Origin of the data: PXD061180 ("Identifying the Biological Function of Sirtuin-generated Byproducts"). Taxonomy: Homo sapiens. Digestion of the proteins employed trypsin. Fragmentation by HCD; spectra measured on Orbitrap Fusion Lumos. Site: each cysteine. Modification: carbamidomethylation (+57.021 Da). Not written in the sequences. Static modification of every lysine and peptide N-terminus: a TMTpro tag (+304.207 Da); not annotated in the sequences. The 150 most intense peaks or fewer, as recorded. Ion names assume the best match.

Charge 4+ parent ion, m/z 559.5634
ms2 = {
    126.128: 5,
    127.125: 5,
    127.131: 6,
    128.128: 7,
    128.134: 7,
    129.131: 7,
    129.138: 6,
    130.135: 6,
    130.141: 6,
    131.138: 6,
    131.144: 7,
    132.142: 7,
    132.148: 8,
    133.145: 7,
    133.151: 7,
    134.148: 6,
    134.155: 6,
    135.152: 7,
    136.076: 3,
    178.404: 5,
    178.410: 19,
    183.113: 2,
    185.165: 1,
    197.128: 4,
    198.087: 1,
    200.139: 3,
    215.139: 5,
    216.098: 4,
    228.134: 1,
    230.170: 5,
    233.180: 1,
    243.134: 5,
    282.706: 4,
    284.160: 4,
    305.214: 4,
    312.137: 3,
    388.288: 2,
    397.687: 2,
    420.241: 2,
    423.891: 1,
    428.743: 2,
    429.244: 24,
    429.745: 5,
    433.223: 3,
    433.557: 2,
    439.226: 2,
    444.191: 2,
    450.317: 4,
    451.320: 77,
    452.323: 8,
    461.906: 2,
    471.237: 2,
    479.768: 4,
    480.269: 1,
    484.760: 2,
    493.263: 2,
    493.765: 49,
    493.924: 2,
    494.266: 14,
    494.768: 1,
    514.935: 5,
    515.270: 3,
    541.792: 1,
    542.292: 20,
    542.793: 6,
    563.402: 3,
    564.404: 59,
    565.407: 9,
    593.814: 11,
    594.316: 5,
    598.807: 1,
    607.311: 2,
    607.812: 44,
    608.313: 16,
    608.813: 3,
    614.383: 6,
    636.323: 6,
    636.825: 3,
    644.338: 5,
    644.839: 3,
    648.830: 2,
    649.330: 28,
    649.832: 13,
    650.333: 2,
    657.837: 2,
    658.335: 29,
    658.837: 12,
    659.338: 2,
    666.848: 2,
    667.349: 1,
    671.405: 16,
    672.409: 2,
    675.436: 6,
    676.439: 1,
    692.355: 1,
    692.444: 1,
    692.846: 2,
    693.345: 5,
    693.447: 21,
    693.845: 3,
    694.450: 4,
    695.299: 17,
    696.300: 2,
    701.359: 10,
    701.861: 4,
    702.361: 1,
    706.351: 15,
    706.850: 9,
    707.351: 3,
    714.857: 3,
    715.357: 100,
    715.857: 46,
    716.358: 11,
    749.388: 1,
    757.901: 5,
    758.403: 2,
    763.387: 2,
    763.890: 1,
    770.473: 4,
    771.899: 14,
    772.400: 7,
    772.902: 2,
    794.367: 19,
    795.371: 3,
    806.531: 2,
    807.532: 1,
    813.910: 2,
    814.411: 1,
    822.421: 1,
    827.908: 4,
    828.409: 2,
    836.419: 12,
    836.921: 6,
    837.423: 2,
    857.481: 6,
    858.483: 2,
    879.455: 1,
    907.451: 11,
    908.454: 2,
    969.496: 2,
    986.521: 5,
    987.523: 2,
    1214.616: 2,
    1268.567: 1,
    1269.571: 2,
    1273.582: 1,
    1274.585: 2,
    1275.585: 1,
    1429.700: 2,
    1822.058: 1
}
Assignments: tag reporter 126.128; tag reporter 127.125; tag reporter 127.131; tag reporter 128.128; tag reporter 128.134; tag reporter 129.131; tag reporter 129.138; tag reporter 130.135; tag reporter 130.141; tag reporter 131.138; tag reporter 131.144; tag reporter 132.142; tag reporter 132.148; tag reporter 133.145; tag reporter 133.151; tag reporter 134.148; tag reporter 134.155; tag reporter 135.152; internal TN-18 198.087; internal NL-28 200.139; internal LE-28 215.139; internal TN 216.098; internal NL 228.134; internal LE 243.134; y2^2+ 282.706; tag ion 305.214; b5-18^2+ 420.241; b5^2+ 429.244; b5^2+ isotope 429.745; internal PMTN 444.191; y1 451.320; y1 isotope 452.323; b6-18^2+ 484.760; b6^2+ 493.765; b6^2+ isotope 494.266; b6^2+ 2nd isotope 494.768; b7^2+ 542.292; b7^2+ isotope 542.793; y2 564.404; y2 isotope 565.407; b8-18^2+ 598.807; b8^2+ 607.812; b8^2+ isotope 608.313; b8^2+ 2nd isotope 608.813; b9-18^2+ 649.330; b9-18^2+ isotope 649.832; b9-18^2+ 2nd isotope 650.333; b9^2+ 658.335; b9^2+ isotope 658.837; b9^2+ 2nd isotope 659.338; y3-18 675.436; y3-18 isotope 676.439; y3 693.447; y3 isotope 694.450; b10-18^2+ 706.351; b10-18^2+ isotope 706.850; b10-18^2+ 2nd isotope 707.351; b10^2+ 715.357; b10^2+ isotope 715.857; b10^2+ 2nd isotope 716.358; b11-17^2+ 763.387; b11-17^2+ isotope 763.890; b11^2+ 771.899; b11^2+ isotope 772.400; b11^2+ 2nd isotope 772.902; y4 806.531; y4 isotope 807.532; b12-17^2+ 827.908; b12-17^2+ isotope 828.409; b12^2+ 836.419; b12^2+ isotope 836.921; b12^2+ 2nd isotope 837.423; b5 857.481; b5 isotope 858.483; y13-17^2+ 879.455; b6-17 969.496; b6 986.521; b6 isotope 987.523; b8 1214.616; b10 1429.700
Best candidate: RPSPDEPMTNLELK (prob. 99%)
Calculated mass: 2234.2226 Da
Precursor mass error: +0.8 ppm
Intensity explained: 77%
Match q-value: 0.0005
Source protein: Cysteine and histidine-rich domain-containing protein 1 (CHORDC1, Q9UHD1)
Position in protein: 108-121
Taxon: Homo sapiens
Probably mixed in: DCDVLVGYK (3+, m/z 559.64): y2 614.383; y3 671.405; b3 695.299; y4 770.473; b4 794.367; b5 907.451